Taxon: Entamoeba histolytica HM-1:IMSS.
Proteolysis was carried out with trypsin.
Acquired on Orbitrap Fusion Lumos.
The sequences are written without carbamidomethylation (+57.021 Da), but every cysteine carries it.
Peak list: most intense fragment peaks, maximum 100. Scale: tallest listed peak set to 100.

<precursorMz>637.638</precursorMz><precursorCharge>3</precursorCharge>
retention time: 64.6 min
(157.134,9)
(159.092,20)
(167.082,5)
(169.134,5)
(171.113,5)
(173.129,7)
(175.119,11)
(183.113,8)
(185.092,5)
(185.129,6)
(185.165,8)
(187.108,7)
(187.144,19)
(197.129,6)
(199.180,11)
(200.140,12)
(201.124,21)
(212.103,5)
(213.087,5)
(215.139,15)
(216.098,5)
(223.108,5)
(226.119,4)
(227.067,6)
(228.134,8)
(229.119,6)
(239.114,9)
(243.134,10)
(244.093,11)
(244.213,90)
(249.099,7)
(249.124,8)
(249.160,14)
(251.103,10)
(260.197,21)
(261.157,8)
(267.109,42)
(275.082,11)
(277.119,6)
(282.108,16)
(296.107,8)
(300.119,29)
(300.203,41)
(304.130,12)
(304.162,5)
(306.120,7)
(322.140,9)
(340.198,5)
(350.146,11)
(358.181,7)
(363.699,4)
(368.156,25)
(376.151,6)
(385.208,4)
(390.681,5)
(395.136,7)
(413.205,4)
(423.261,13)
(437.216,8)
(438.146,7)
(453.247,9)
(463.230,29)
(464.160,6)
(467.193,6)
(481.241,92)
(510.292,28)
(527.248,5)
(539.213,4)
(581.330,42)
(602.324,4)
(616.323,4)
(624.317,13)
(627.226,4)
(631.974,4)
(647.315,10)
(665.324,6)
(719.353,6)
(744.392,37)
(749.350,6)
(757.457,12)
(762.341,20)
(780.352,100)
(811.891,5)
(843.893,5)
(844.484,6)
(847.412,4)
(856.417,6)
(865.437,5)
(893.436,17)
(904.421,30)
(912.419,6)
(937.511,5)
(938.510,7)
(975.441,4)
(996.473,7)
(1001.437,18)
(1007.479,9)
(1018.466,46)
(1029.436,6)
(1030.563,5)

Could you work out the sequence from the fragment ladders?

Since the precursor at m/z 637.638 has charge 3+, its neutral mass is 1909.892 Da.

In the y series, reading runs from the C-terminus and begins at water plus a proton (19.018):
y2 260.197: +241.179 = a gap that could be K + L/I
y3 423.261: +163.064 = Y
y4 510.292: +87.031 = S
y5 581.330: +71.038 = A
y6 744.392: +163.062 = Y
y7 904.421: +160.029 = C(+57.02)
y8 1018.466: +114.045 = N
Spacing between the final y ion and MH+: 892.43 = an unresolved gap

Take a proton (1.007) as the start and read the b series from the N-terminus:
b2 267.109: +266.102 = a gap that could be E + H
b3 368.156: +101.047 = T
b4 481.241: +113.085 = L/I
b6 665.324: +184.083 = a gap that could be P + S
b7 780.352: +115.028 = D
b8 893.436: +113.084 = L/I
b9 1007.479: +114.043 = N

That gives (266.102 Da)TL(184.083 Da)DLNCYASY(241.179 Da); these steps do not settle the rest. Mass does not tell L from I, so L stands for either.

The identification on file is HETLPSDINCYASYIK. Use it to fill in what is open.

The gap of 266.102 is HE, calculated 266.102.
The gap of 184.083 is PS, calculated 184.085.
The gap of 241.179 is IK, calculated 241.179.
Whole peptide: calculated 1909.888 Da, measured 1909.892.

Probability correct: 0.99
Interpreted peaks: 260.20 -> y_2, 423.26 -> y_3, 510.29 -> y_4, 581.33 -> y_5, 744.39 -> y_6, 904.42 -> y_7, 1018.47 -> y_8, 267.11 -> b_2, 368.16 -> b_3, 481.24 -> b_4, 665.32 -> b_6, 780.35 -> b_7, 390.68 -> b_7(2+), 893.44 -> b_8, 1007.48 -> b_9, 363.70 -> y_6-H2O(2+), 1001.44 -> y_8-NH3, 249.10 -> b_2-H2O, 350.15 -> b_3-H2O, 463.23 -> b_4-H2O, 647.32 -> b_6-H2O, 762.34 -> b_7-H2O, 239.11 -> a_2, 453.25 -> a_4, 865.44 -> a_8, 167.08 -> internal PS-H2O, 185.09 -> internal PS, 187.14 -> internal TL-CO, 197.13 -> internal TL-H2O, 200.14 -> internal IN-CO, 201.12 -> internal DI-CO, 215.14 -> internal TL, 223.11 -> internal SY-CO, 228.13 -> internal IN, 229.12 -> internal DI, 251.10 -> internal SY, 275.08 -> internal NC, 282.11 -> internal PSD-H2O, 300.12 -> internal PSD, 304.13 -> internal YAS-H2O, 322.14 -> internal YAS, 395.14 -> internal CYA, 413.21 -> internal LPSD, 438.15 -> internal NCY, 527.25 -> internal PSDIN